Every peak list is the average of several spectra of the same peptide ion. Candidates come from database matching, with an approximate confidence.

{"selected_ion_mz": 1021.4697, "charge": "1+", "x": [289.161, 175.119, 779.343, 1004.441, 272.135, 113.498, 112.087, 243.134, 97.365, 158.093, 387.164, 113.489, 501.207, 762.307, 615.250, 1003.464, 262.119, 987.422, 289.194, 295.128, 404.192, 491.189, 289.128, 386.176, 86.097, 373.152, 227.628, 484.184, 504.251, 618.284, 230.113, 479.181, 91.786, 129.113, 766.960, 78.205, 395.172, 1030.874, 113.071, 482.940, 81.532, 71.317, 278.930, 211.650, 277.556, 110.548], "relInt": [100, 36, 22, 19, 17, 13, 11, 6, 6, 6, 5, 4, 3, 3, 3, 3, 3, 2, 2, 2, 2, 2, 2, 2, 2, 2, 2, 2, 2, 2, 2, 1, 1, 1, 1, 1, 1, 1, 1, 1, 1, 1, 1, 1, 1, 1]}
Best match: LEFNNDNR
Confidence: very high, 99%
PTMs: none | Formula: C42H64N14O16 | Monoisotopic mass: 1020.4625 Da | Cleavages seen: 5 of 7 | From protein: Pyruvate kinase I (pykF, P0AD61) | Protein's organism: Escherichia coli
Fragment annotation: y1 175.119 | y2 289.161 | y3 404.192 | y6 779.343 | b2 243.134 | b4 504.251 | b5 618.284 | y3-H2O 386.176 | y4-NH3 501.207 | y5-NH3 615.250 | y6-NH3 762.307 | precursor-H2O 1003.464 | precursor-NH3 1004.441 | internal-FN 262.119 | internal-FNND 491.189 | Imm-L/I 86.097 | Imm-R-NH3 112.087 | Imm-R 129.113

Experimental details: Sample: Escherichia coli. Fragmentation = HCD.